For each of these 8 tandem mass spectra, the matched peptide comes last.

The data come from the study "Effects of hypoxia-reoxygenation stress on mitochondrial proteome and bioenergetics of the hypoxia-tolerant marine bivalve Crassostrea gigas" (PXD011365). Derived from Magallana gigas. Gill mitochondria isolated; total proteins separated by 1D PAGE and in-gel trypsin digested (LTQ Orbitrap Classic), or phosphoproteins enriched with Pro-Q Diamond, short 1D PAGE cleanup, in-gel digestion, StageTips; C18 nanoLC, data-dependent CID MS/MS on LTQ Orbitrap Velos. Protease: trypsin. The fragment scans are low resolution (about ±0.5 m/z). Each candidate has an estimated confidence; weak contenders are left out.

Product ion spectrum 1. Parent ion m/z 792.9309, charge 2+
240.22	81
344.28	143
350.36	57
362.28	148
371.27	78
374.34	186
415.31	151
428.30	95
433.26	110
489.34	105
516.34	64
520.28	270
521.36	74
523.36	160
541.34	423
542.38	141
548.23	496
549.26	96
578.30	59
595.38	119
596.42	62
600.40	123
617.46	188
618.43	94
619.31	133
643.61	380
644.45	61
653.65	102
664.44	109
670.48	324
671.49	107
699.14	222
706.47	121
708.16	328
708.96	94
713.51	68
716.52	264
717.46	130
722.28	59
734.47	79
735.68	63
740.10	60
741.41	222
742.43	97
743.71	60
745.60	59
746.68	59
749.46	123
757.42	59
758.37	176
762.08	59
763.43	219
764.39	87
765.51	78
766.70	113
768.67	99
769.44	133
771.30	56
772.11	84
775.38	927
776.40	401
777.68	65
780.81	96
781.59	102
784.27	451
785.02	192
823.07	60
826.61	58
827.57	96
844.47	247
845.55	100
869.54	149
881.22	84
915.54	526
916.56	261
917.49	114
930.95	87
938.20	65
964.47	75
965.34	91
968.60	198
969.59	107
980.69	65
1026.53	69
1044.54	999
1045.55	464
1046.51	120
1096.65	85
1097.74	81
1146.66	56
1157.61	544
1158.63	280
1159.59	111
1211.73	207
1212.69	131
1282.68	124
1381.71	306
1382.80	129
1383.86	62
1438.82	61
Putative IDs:
#1 AVEKIEAQVQDAVGK (0.99)
Calculated monoisotopic mass: 1583.8519 Da | Precursor error: -2.9 ppm | Intensity explained: 54% | Precursor neutral mass: 1583.847 Da | Order not shown by the fragments: none
Annotation: 1044.54 = y10 | 1157.61 = y11 | 915.54 = y9 | 1045.55 = y10 M+1 | 784.27 = precursor-H2O++ | 541.34 = b5 | 643.61 = y12++ | 708.16 = y13++ | 670.48 = b6 | 1381.71 = b13 | 1158.63 = y11 M+1 | 716.52 = y7 | 916.56 = y9 M+1 | 844.47 = y8 | 741.41 = b7 | 1211.73 = b11 | 968.60 = b9 | 617.46 = y6 | 374.34 = y4 | 523.36 = b5-H2O | 869.54 = b8 | 542.38 = b5 M+1 | 1212.69 = b11 M+1 | 717.46 = y7 M+1 | 1382.80 = b13 M+1 | 1282.68 = b12 | 969.59 = b9 M+1 | 671.49 = b6 M+1 | 489.34 = y5 | 845.55 = y8 M+1 | 742.43 = b7 M+1 | 428.30 = b4 | 618.43 = y6 M+1 | 1096.65 = b10 | 371.27 = b7++ | 1026.53 = y10-H2O | 713.51 = a7 | 1438.82 = b14 | 757.42 = y14++ | 826.61 = y8-H2O

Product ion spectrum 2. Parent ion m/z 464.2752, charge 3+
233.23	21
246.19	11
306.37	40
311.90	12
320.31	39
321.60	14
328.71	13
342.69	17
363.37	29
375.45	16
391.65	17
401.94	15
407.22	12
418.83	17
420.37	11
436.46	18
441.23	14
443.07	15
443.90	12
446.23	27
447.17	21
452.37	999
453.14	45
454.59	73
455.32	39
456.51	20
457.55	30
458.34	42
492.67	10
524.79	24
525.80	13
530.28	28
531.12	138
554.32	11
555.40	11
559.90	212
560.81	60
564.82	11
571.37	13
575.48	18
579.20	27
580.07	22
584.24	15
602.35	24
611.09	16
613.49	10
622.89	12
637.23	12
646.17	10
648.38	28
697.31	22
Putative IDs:
#1 KPVMVSTGALIFK (0.90)
Calculated monoisotopic mass: 1389.8054 Da | Precursor error: -1.2 ppm | Intensity explained: 1% | Precursor neutral mass: 1389.804 Da | Order not shown by the fragments: K1-T7, G8-K13
Annotation: 648.38 = y6

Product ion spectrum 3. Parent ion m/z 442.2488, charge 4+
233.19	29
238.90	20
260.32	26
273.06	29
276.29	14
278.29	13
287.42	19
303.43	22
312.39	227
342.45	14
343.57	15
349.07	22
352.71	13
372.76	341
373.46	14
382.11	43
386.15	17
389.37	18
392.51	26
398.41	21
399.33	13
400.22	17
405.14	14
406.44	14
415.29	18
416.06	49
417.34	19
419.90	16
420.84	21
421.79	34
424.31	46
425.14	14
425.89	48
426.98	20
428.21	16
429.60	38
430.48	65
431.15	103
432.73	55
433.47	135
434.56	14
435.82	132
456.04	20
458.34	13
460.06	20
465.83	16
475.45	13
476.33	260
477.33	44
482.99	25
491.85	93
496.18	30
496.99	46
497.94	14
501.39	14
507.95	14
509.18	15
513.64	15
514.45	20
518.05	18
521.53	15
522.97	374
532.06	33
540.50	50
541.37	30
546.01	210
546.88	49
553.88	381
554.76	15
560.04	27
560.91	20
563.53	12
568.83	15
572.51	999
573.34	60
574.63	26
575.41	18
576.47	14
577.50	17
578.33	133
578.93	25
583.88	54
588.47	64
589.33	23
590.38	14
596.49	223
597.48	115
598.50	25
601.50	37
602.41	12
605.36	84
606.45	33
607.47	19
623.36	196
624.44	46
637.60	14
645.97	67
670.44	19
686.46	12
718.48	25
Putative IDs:
#1 FKPTVIKDDVFSELK (0.99)
Calculated monoisotopic mass: 1764.9662 Da | Precursor error: -0.1 ppm | Intensity explained: 39% | Precursor neutral mass: 1764.966 Da | Order not shown by the fragments: F1-D9, S12-E13, L14-K15
Annotation: 572.51 = b10++ | 522.97 = b9++ | 476.33 = y4 | 312.39 = y5++ | 623.36 = y5 | 431.15 = b11+++ | 605.36 = y5-H2O | 624.44 = y5 M+1 | 477.33 = y4 M+1 | 606.45 = y5-H2O M+1 | 260.32 = y2

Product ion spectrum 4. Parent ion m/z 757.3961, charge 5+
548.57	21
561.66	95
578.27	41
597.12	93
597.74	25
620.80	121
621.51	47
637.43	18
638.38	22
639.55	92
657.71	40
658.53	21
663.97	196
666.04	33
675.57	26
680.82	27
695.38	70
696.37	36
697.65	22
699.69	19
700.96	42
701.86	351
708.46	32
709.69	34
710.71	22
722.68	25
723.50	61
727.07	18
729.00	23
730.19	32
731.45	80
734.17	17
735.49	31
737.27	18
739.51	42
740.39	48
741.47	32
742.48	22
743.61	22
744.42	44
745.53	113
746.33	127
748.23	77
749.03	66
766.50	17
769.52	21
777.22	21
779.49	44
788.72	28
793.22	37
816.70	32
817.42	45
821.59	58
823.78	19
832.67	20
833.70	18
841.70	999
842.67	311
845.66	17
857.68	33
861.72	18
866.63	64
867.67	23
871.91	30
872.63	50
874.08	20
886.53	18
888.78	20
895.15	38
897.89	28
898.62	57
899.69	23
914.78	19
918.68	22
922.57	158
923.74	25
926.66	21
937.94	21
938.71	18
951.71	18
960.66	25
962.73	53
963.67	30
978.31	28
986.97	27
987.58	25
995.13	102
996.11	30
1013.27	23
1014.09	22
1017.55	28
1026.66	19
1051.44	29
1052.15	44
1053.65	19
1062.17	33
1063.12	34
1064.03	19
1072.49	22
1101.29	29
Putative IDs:
#1 TAHSVVRPASEAAPAASGAGAELPPGFDPQGILEDIRK (0.90)
Calculated monoisotopic mass: 3781.9388 Da | Precursor error: +1.4 ppm | Intensity explained: 29% | Species: Magallana gigas | Precursor neutral mass: 3781.944 Da | Order not shown by the fragments: T1-A13, P14-G20, P24-K38
Annotation: 841.70 = y15++ | 663.97 = b22+++ | 620.80 = b21+++ | 995.13 = b22++ | 597.12 = b20+++ | 639.55 = b13++

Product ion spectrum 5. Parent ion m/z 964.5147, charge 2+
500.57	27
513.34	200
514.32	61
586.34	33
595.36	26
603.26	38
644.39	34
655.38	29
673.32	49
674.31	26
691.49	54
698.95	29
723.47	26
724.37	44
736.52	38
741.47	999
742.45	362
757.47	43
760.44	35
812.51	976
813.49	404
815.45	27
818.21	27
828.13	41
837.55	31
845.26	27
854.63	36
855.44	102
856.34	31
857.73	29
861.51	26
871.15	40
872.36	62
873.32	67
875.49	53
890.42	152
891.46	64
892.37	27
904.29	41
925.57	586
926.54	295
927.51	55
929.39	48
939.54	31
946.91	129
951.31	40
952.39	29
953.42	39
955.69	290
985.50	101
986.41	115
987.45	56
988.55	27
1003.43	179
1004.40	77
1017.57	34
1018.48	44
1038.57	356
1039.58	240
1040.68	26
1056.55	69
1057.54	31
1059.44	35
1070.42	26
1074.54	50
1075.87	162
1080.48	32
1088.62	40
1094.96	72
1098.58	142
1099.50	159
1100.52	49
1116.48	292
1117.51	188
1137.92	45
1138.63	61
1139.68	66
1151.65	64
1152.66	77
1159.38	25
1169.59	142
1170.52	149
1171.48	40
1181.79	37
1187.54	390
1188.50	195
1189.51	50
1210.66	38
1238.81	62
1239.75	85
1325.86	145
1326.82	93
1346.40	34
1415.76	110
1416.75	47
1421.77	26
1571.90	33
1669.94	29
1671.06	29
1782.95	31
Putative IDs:
#1 QEVDMSSLILAPMPGVLK (0.99)
Calculated monoisotopic mass: 1927.0159 Da | Precursor error: -0.5 ppm | Intensity explained: 77% | Precursor neutral mass: 1927.015 Da | Order not shown by the fragments: Q1-V3, D4-M5, P14-K18
Annotation: 741.47 = y7 | 812.51 = y8 | 925.57 = y9 | 813.49 = y8 M+1 | 1187.54 = b11 | 742.45 = y7 M+1 | 1038.57 = y10 | 926.54 = y9 M+1 | 1116.48 = b10 | 955.69 = precursor-H2O++ | 1039.58 = y10 M+1 | 513.34 = y5 | 1188.50 = b11 M+1 | 1117.51 = b10 M+1 | 1003.43 = b9 | 1099.50 = b10-NH3 | 890.42 = b8 | 1170.52 = b11-NH3 | 1325.86 = y13 | 1169.59 = b11-H2O | 1098.58 = b10-H2O | 986.41 = b9-NH3 | 1415.76 = b13 | 985.50 = b9-H2O | 1326.82 = y13 M+1 | 1004.40 = b9 M+1 | 873.32 = b8-NH3 | 891.46 = b8 M+1 | 1151.65 = y11 | 1238.81 = y12 | 872.36 = b8-H2O | 514.32 = y5 M+1 | 987.45 = b9-NH3 M+1 | 673.32 = b6-NH3 | 1100.52 = b10-NH3 M+1 | 1416.75 = b13 M+1 | 724.37 = y7-NH3 | 1171.48 = b11-NH3 M+1 | 603.26 = b5 | 760.44 = b7-NH3 | 644.39 = y6 | 586.34 = b5-NH3 | 1571.90 = y15 | 1782.95 = y17-NH3 | 723.47 = y7-H2O | 674.31 = b6-NH3 M+1

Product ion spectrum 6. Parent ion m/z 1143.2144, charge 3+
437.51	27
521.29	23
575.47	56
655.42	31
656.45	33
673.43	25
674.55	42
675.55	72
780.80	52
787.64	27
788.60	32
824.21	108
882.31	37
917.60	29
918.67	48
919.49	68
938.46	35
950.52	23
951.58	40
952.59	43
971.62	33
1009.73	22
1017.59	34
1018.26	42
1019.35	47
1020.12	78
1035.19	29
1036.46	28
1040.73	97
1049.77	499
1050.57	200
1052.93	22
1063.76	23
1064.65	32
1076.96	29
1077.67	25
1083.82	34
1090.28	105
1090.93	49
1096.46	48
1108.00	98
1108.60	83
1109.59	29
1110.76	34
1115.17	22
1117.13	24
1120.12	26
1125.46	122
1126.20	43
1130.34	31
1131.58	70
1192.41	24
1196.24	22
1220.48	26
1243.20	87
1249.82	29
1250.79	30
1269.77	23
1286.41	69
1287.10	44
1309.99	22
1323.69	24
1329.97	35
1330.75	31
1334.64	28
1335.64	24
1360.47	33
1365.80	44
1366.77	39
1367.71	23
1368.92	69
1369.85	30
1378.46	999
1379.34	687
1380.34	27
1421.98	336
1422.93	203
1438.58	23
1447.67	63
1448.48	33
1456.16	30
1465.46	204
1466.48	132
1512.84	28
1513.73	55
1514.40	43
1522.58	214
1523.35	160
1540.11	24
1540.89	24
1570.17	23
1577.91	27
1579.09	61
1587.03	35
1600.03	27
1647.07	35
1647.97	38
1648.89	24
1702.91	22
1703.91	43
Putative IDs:
#1 AALENSSPSSTTEDYLDSPLSFQLSPDFRPR (0.99)
Calculated monoisotopic mass: 3426.6216 Da | Precursor error: -0.1 ppm | Intensity explained: 28% | Species: Magallana gigas | Precursor neutral mass: 3426.621 Da | Order not shown by the fragments: A1-E4, P8-D17, S18-D27, F28-R31
Annotation: 1378.46 = y24++ | 1421.98 = y25++ | 1522.58 = y27++ | 1465.46 = y26++ | 824.21 = y14++ | 1090.28 = y29-H2O+++ or y29-NH3+++ | 575.47 = y4

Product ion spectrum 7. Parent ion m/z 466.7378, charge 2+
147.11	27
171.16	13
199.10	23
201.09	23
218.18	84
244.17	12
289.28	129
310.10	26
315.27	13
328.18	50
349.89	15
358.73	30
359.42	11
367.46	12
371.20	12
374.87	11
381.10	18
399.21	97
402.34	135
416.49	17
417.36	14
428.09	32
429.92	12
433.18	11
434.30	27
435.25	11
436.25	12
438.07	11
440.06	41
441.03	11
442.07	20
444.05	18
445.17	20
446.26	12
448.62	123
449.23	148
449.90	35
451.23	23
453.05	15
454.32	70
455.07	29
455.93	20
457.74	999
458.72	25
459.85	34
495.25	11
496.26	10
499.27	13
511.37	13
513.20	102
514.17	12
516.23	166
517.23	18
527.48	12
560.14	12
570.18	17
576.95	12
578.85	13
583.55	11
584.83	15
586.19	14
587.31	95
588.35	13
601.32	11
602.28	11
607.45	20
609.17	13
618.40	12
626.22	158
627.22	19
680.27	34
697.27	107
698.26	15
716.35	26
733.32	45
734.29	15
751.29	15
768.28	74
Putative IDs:
#1 ESEANLAAK (0.99)
Calculated monoisotopic mass: 931.4611 Da | Precursor error: -0.0 ppm | Intensity explained: 64% | Precursor neutral mass: 931.461 Da | Order not shown by the fragments: E1-S2
Annotation: 457.74 = precursor-H2O++ | 516.23 = y5 | 626.22 = b6-H2O | 402.34 = y4 | 289.28 = y3 | 697.27 = b7-H2O | 513.20 = b5-H2O | 399.21 = b4-H2O | 587.31 = y6 | 218.18 = y2 | 768.28 = b8-H2O | 328.18 = b3-H2O | 358.73 = y7++ | 147.11 = y1 | 716.35 = y7 | 199.10 = b2-H2O | 201.09 = y2-NH3 | 517.23 = y5 M+1 | 588.35 = y6 M+1

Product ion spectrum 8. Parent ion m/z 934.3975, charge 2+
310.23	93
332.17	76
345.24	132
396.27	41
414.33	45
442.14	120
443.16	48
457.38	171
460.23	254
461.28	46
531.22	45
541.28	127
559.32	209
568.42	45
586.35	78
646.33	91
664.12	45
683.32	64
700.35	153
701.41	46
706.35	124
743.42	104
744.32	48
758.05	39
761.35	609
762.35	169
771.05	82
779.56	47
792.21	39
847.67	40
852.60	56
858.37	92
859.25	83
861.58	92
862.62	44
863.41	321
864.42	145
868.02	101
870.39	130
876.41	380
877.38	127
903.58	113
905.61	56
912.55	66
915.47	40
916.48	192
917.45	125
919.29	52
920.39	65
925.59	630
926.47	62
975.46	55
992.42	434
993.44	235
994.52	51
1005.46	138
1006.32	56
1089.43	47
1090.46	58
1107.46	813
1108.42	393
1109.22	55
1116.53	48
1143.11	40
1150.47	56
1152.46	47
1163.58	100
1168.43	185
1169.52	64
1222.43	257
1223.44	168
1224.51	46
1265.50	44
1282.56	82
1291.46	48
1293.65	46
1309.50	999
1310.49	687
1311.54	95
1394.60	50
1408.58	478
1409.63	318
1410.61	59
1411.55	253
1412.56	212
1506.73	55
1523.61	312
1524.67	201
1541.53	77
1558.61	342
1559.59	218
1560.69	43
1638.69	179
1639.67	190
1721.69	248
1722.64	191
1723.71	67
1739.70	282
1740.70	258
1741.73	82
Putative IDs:
#1 KTDDVSDDEYNEFYK (0.99)
Calculated monoisotopic mass: 1866.7796 Da | Precursor error: +0.5 ppm | Intensity explained: 82% | Precursor neutral mass: 1866.780 Da | Order not shown by the fragments: none
Annotation: 1309.50 = y10 | 1107.46 = y8 | 1310.49 = y10 M+1 | 925.59 = precursor-H2O++ | 761.35 = b7 | 1408.58 = y11 | 992.42 = y7 | 1108.42 = y8 M+1 | 876.41 = b8 | 1558.61 = b13 | 863.41 = y6 | 1409.63 = y11 M+1 | 1523.61 = y12 | 1739.70 = y14 | 1740.70 = y14 M+1 | 1222.43 = y9 | 460.23 = b4 | 1411.55 = b12 | 1721.69 = b14 | 993.44 = y7 M+1 | 1559.59 = b13 M+1 | 1412.56 = b12 M+1 | 559.32 = b5 | 1524.67 = y12 M+1 | 1639.67 = y13 M+1 | 1168.43 = b10 | 1638.69 = y13 | 457.38 = y3 | 1223.44 = y9 M+1 | 700.35 = y5 | 864.42 = y6 M+1 | 1005.46 = b9 | 345.24 = b3 | 870.39 = y14++ | 541.28 = b5-H2O | 877.38 = b8 M+1 | 706.35 = b12++ | 442.14 = b4-H2O | 743.42 = b7-H2O | 310.23 = y2 | 858.37 = b8-H2O | 861.58 = b14++ or y14-H2O++ | 646.33 = b6 | 1282.56 = b11 | 586.35 = y4 | 1541.53 = b13-NH3 | 1169.52 = b10 M+1 | 683.32 = y5-NH3 | 1090.46 = y8-NH3 | 1006.32 = b9 M+1 | 1150.47 = b10-H2O | 975.46 = y7-NH3 | 1394.60 = b12-NH3 | 1291.46 = y10-H2O | 1089.43 = y8-H2O | 461.28 = b4 M+1 | 701.41 = y5 M+1 | 531.22 = a5 | 1265.50 = b11-NH3